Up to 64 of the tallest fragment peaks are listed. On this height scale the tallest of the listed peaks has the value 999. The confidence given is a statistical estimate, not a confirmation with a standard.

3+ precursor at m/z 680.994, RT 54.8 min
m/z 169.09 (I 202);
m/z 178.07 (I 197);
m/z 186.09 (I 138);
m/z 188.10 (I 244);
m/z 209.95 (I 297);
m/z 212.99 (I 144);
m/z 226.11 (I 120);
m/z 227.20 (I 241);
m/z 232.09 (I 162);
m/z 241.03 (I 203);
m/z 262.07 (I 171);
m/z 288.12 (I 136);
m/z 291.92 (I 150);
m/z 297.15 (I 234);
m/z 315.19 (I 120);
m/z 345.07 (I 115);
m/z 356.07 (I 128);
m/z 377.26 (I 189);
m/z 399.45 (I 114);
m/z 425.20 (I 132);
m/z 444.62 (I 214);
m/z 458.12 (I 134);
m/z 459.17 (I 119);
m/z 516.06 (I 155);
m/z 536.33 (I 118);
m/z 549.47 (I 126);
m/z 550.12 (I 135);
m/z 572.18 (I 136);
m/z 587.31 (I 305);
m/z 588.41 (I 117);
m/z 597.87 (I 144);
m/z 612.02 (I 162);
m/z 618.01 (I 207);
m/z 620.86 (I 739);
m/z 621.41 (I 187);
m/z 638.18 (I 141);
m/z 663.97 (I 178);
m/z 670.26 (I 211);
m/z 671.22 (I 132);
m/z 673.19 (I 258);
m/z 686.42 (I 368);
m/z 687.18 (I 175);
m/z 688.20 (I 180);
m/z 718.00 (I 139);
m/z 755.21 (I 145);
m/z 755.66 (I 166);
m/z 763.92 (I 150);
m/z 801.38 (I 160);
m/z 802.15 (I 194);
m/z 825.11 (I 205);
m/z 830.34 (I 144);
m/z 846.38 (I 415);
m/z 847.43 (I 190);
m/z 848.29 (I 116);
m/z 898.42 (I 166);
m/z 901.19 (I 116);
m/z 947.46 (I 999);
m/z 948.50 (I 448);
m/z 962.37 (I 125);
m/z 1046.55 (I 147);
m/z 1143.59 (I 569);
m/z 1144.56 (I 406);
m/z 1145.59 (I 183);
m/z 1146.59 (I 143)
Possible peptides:
  EGQEEDIPPVTC(cam)VQNGLR: almost certain, 99%
Theoretical neutral mass: 2039.9582 Da | Intensity explained: 46% | Bonds covered: 10 of 17 | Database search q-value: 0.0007 | Observed mass: 2039.960 Da | Specificity: one end was not made by the enzyme
Annotated peaks: 288.12 -> y2 +LR, 587.31 -> y5 +QNG, 686.42 -> y6 +V, 846.38 -> y7 +C(cam), 947.46 -> y8 +T, 1046.55 -> y9 +V, 1143.59 -> y10 +P, 620.86 -> y11 2+ +P, 315.19 -> b3 +EGQ, 688.20 -> b6 +EED, 801.38 -> b7 +I, 898.42 -> b8 +P, 169.09 -> b2-H2O, 297.15 -> b3-H2O, 670.26 -> b6-H2O, 588.41 -> y5 13C, 847.43 -> y7 13C, 948.50 -> y8 13C, 1144.56 -> y10 13C

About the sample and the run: Proteins were subjected to digestion with trypsin. Fragmentation method: HCD. MS2 resolution: low (0.5 m/z tolerance).